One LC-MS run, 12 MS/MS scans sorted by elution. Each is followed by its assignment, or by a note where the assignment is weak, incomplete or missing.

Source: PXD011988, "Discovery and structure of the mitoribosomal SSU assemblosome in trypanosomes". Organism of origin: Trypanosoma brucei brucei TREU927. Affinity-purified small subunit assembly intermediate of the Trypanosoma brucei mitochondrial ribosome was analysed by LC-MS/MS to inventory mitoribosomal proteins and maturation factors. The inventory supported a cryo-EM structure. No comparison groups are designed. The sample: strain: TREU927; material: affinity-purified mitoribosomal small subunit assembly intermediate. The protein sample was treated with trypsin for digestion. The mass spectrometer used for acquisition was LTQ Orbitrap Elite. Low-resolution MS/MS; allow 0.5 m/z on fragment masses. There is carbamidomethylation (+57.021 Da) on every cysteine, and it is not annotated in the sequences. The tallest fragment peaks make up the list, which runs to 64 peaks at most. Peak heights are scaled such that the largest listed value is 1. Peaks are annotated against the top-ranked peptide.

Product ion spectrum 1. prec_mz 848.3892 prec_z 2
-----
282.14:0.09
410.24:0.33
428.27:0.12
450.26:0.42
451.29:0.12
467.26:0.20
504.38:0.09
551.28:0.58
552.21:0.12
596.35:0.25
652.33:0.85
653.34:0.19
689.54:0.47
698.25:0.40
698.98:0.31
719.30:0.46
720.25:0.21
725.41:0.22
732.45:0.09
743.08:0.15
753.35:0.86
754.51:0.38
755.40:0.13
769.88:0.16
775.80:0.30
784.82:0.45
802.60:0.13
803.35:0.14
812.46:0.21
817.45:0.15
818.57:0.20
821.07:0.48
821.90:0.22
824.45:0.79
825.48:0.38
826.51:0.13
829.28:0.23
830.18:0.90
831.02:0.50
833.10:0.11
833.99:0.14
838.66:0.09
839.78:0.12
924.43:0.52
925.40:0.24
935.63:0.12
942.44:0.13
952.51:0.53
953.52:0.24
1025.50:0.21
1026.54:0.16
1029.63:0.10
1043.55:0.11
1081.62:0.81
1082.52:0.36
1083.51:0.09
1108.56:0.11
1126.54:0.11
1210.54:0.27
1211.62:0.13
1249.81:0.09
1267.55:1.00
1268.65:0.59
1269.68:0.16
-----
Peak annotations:
m/z 450.26: y4+
m/z 551.28: y5+
m/z 652.33: y6+
m/z 753.35: y7+
m/z 824.45: y8+
m/z 952.51: y9+
m/z 1081.62: y10+
m/z 1210.54: y11+
m/z 1267.55: y12+
m/z 698.25: y13++
m/z 428.27: b4+
m/z 942.44: b9+
m/z 1043.55: b10+
m/z 282.14: b3-H2O+
m/z 410.24: b4-H2O+
m/z 467.26: b5-H2O+
m/z 596.35: b6-H2O+
m/z 725.41: b7-H2O+
m/z 924.43: b9-H2O+
m/z 1025.50: b10-H2O+
m/z 1126.54: b11-H2O+
m/z 451.29: y4+ isotope
m/z 552.21: y5+ isotope
m/z 653.34: y6+ isotope
m/z 754.51: y7+ isotope
m/z 825.48: y8+ isotope
m/z 953.52: y9+ isotope
m/z 1026.54: b10-H2O+ isotope
m/z 1082.52: y10+ isotope
m/z 1211.62: y11+ isotope
m/z 1268.65: y12+ isotope
Candidate: EGLQGEEQATTTSESK as its M+1 isotope
Match probability: 99%
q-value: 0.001
Protein: Mitochondrial 3' processome subunit 1 (MPSS1, A0A120KVR8)
Protein positions: 567-582

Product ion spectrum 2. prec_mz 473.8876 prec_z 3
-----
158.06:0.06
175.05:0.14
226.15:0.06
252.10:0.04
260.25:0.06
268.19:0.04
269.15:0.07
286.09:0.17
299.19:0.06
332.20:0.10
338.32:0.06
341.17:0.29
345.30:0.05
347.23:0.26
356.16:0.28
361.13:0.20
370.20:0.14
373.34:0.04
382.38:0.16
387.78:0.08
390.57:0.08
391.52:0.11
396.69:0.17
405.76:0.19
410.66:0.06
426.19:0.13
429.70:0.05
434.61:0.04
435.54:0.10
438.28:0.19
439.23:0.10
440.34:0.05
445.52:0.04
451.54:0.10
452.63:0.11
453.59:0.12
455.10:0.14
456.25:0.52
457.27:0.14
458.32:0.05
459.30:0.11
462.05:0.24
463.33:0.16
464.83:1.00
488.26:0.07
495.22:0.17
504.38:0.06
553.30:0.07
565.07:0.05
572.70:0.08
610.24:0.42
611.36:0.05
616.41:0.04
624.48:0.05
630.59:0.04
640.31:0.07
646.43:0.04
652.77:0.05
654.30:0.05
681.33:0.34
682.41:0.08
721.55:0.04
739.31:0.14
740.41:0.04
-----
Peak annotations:
m/z 495.22: y4+
m/z 610.24: y5+
m/z 681.33: y6+
m/z 341.17: y6++
m/z 387.78: y11+++
m/z 652.77: y13++
m/z 553.30: b6+
m/z 640.31: b7+
m/z 739.31: b8+
m/z 370.20: b8++
m/z 405.76: b9++
m/z 463.33: b10++
m/z 361.13: b8-H2O++
m/z 396.69: b9-H2O++
m/z 426.19: a5+
m/z 611.36: y5+ isotope
m/z 682.41: y6+ isotope
m/z 740.41: b8+ isotope
Candidate: N(deam)GSHGVSVADSNFK
Match probability: 98%
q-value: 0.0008
Protein: Uncharacterized protein (Tb10.6k15.1050, Q38A40)
Protein positions: 32-45

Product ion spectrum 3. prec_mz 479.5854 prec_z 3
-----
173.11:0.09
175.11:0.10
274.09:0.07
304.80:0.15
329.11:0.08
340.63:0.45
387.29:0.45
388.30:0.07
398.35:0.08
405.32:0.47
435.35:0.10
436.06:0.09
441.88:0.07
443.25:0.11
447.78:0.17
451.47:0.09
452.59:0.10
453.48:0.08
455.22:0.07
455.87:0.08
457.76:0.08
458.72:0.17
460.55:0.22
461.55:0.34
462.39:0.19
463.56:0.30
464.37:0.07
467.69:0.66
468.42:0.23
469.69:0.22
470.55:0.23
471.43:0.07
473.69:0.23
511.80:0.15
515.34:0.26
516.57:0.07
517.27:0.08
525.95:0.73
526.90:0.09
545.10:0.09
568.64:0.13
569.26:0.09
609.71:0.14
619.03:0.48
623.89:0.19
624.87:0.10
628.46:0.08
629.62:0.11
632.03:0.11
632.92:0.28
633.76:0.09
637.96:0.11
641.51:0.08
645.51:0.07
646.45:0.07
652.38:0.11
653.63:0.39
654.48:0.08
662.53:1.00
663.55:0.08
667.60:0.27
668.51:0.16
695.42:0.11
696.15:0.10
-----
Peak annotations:
m/z 175.11: y1+
m/z 274.09: y2+
m/z 387.29: y3+
m/z 515.34: y4+
m/z 628.46: y5+
m/z 455.87: y7++
m/z 619.03: y10++
m/z 662.53: y11++
m/z 340.63: b6++
m/z 405.32: b7++
m/z 461.55: b8++
m/z 525.95: b9++
m/z 632.03: b11++
m/z 173.11: a2+
m/z 473.69: prec-H2O+++
m/z 388.30: y3+ isotope
Candidate: LSLNVDELQLVR, carrying a calcium ion in place of two protons (+37.947 Da) at an undetermined site
Match probability: 90%
Protein: Uncharacterized protein (Tb08.28L1.130, Q57YZ6)
Protein positions: 438-449

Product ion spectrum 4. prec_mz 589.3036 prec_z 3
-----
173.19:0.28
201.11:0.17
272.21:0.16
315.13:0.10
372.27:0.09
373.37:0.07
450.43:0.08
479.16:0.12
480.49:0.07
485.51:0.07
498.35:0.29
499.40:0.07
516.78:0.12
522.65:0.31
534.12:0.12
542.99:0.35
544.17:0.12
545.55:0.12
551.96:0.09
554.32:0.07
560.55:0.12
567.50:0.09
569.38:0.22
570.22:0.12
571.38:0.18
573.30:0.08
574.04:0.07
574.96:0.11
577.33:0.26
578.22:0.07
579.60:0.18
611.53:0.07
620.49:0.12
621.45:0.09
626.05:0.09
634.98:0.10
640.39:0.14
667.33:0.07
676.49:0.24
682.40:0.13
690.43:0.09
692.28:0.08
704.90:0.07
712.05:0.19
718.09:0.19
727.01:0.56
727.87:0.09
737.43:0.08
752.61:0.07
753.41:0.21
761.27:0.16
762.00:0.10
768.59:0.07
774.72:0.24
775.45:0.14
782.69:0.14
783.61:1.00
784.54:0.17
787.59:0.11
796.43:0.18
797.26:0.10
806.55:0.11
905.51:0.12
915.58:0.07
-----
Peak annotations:
m/z 498.35: y4+
m/z 682.40: y6+
m/z 569.38: y10++
m/z 676.49: y12++
m/z 727.01: y13++
m/z 783.61: y14++
m/z 201.11: b2+
m/z 542.99: b10++
m/z 634.98: b12++
m/z 667.33: y12-H2O++
m/z 173.19: a2+
m/z 626.05: y11++ or b12-H2O++
m/z 499.40: y4+ isotope
Candidate: SLLTTIESSNPSPIIR and a calcium ion in place of two protons (+37.947 Da), position not fixed by the fragments
Match probability: 90%
Protein: Uncharacterized protein (30M24.350, Q586Q0)
Protein positions: 142-157

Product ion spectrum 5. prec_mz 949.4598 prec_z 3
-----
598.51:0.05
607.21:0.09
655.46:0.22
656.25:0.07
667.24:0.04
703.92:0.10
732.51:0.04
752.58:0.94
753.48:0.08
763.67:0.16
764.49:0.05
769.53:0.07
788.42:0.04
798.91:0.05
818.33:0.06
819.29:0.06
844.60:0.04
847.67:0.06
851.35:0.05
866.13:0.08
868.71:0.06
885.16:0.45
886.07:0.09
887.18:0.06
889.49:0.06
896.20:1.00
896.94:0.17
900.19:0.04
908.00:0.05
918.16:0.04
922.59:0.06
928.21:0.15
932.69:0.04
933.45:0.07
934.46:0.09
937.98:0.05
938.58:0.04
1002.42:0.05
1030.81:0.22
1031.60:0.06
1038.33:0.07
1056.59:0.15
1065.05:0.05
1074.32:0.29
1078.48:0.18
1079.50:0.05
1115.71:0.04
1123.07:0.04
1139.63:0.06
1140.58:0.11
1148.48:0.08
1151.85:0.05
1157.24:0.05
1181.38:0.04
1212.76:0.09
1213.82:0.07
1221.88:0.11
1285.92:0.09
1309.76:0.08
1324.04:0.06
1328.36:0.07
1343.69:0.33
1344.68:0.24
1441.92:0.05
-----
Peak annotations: no assignments
Candidate: no confident match

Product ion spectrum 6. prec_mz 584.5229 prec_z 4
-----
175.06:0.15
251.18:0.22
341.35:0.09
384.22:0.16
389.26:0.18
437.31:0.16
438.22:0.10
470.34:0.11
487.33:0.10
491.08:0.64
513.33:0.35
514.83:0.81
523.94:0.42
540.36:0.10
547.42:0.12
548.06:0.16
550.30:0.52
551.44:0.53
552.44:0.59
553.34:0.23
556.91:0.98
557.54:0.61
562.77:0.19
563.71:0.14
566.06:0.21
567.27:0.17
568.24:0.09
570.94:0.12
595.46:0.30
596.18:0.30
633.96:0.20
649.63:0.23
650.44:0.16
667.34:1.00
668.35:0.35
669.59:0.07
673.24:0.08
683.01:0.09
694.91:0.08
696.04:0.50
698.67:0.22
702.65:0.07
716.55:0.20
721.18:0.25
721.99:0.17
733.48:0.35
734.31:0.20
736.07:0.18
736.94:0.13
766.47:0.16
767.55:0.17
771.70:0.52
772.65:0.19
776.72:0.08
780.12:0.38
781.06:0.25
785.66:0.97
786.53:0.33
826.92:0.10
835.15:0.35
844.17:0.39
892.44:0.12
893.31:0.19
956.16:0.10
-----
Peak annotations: no assignments
Candidate: no reliable match

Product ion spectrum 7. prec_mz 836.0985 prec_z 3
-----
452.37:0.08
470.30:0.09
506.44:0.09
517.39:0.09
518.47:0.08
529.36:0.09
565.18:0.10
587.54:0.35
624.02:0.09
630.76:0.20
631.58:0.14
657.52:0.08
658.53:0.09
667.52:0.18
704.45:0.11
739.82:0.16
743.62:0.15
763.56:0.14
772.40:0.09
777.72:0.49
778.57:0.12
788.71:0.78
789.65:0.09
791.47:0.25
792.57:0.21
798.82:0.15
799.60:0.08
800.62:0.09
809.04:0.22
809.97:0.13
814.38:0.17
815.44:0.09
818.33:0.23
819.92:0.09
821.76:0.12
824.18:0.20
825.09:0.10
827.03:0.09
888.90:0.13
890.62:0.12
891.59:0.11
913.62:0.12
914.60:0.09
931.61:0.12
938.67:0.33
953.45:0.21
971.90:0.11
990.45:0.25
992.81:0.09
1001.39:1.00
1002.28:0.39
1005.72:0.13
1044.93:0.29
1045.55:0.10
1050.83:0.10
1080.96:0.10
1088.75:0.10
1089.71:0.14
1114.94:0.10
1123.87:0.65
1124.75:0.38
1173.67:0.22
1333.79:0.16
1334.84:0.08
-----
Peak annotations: no assignments
Candidate: not identified

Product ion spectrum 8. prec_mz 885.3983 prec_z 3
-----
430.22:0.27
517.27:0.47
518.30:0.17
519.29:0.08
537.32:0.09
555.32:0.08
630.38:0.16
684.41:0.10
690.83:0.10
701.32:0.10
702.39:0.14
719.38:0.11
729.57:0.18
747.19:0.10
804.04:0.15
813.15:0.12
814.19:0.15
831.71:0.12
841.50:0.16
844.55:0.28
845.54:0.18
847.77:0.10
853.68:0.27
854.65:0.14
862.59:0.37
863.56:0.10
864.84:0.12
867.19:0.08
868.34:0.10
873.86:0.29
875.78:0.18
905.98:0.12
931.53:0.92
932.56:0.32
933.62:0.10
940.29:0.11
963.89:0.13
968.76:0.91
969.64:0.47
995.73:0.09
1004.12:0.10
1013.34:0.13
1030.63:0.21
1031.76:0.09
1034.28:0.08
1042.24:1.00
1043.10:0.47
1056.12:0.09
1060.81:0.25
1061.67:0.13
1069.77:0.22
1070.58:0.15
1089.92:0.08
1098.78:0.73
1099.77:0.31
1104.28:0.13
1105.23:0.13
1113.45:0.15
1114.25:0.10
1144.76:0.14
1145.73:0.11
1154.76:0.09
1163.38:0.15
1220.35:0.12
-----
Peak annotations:
m/z 430.22: y3+
m/z 517.27: y4+
m/z 630.38: y5+
m/z 729.57: y6+
m/z 844.55: y7+
m/z 931.53: y8+
m/z 1030.63: y9+
m/z 1144.76: y10+
m/z 940.29: y16++
m/z 968.76: y17++
m/z 1042.24: y18++
m/z 1098.78: y19++
m/z 1163.38: y20++
m/z 1220.35: y21++
m/z 719.38: b7+
m/z 862.59: b16++
m/z 905.98: b17++
m/z 1069.77: b20++
m/z 555.32: b6-NH3+
m/z 701.32: b7-H2O+
m/z 702.39: b7-NH3+
m/z 804.04: b15-H2O++
m/z 1004.12: b19-H2O++
m/z 518.30: y4+ isotope
m/z 845.54: y7+ isotope
m/z 932.56: y8+ isotope
m/z 1031.76: y9+ isotope
m/z 1145.73: y10+ isotope
Candidate: GGTNELFGESYSDMNVSDVLSPWK + a sodium ion in place of a proton (+21.982 Da) (site open)
Match probability: 90%
Protein: Rhodanese domain-containing protein (Tb06.30P15.560, Q586G5)
Protein positions: 164-187

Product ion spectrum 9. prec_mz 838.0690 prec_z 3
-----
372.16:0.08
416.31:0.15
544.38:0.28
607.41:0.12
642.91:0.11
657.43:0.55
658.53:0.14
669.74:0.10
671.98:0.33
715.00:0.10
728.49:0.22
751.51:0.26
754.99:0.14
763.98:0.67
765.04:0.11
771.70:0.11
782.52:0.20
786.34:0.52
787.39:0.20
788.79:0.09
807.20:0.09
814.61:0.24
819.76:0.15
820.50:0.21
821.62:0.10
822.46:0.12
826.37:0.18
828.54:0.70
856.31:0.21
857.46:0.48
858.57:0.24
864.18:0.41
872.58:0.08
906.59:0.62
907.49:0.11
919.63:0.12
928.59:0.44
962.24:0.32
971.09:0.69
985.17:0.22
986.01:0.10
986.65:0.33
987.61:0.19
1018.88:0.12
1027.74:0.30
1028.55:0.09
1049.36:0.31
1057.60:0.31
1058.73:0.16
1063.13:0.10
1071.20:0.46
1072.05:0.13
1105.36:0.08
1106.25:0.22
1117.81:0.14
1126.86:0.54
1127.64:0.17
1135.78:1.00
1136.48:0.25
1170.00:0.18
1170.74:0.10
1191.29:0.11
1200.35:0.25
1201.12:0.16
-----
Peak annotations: no assignments
Candidate: unknown

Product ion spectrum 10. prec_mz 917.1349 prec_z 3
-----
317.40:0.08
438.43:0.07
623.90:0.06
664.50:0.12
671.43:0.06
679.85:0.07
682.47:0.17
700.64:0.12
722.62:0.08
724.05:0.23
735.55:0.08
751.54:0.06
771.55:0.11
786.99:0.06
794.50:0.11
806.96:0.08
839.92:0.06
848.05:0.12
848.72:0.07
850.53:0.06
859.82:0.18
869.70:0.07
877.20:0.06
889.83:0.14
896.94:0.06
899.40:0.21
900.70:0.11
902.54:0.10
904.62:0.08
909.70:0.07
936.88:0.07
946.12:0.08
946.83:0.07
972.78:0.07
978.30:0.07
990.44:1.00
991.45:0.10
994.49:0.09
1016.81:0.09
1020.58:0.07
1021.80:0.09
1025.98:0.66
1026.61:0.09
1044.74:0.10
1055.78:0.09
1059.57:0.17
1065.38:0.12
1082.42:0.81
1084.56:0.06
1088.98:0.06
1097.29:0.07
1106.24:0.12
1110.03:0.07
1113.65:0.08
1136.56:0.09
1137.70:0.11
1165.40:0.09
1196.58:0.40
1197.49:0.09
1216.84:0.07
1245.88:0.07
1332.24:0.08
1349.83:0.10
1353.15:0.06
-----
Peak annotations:
m/z 317.40: y3+
m/z 859.82: y9+
m/z 972.78: y10+
m/z 848.05: y18++
m/z 904.62: y19++
m/z 990.44: y21++
m/z 1025.98: y22++
m/z 1082.42: y23++
m/z 1196.58: y25++
m/z 700.64: b7+
m/z 771.55: b8+
m/z 1055.78: b11+
m/z 889.83: b19++
m/z 946.12: b20++
m/z 1016.81: y22-H2O++
m/z 682.47: b7-H2O+
Candidate: TASVDIIAGNIASAEAAEALIDAGADGLK and a sodium ion in place of a proton (+21.982 Da), position not fixed by the fragments
Match probability: 40%

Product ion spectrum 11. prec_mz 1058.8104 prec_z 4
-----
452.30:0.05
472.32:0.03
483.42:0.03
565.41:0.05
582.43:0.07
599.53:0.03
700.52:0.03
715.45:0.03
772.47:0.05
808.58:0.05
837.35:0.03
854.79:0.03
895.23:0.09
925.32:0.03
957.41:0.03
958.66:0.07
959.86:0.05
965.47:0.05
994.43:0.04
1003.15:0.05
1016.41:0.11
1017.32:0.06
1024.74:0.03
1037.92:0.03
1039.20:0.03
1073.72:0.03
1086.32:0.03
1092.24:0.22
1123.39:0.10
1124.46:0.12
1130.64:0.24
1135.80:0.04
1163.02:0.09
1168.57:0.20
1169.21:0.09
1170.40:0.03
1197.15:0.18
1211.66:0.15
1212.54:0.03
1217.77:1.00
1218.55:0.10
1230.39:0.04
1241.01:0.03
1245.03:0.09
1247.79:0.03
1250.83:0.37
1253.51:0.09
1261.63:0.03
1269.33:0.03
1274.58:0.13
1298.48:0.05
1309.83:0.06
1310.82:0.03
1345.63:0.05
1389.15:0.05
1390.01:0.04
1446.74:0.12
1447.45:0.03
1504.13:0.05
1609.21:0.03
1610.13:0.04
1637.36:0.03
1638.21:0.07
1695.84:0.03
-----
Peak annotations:
m/z 472.32: y4+
m/z 772.47: y7+
m/z 700.52: y13++
m/z 895.23: y16++
m/z 1016.41: y18++
m/z 1123.39: y20++
m/z 1253.51: y22++
m/z 1309.83: y23++
m/z 1446.74: y26++
m/z 1504.13: y27++
m/z 1609.21: y29++
m/z 1130.64: y31+++
m/z 1217.77: y33+++
m/z 483.42: b5+
m/z 1124.46: y31-H2O+++
m/z 565.41: b6-NH3+
m/z 1092.24: y30+++ or b21-H2O++
m/z 1168.57: y32+++ or y11-H2O+
Candidate: ILNAAVFNDGPLDDSALLFTLLEYPERGEVSVATKPVEK as its M+1 isotope
Match probability: 90%
Close rivals: ILNAAVFN(deam)DGPLDDSALLFTLLEYPERGEVSVATKPVEK, probability 10%
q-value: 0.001
Protein: Succinate dehydrogenase subunit (Tb08.26E13.310, Q57X18)
Protein positions: 258-296

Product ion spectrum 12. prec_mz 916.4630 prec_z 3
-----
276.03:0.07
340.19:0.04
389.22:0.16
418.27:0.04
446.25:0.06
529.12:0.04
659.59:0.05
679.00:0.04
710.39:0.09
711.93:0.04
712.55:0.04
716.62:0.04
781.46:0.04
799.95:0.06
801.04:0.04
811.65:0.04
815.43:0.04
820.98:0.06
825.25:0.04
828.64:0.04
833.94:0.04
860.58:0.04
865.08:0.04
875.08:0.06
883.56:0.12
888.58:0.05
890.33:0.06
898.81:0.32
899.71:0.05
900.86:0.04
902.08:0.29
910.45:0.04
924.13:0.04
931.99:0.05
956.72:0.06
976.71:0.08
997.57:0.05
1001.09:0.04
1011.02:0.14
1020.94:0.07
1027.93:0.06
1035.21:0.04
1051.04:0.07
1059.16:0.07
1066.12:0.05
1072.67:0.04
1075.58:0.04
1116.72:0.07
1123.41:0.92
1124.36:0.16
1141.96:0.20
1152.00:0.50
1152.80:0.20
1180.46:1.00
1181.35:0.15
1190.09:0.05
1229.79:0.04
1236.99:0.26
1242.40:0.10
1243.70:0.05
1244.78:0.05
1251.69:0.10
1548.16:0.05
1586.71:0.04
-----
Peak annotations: no assignments
Candidate: no reliable match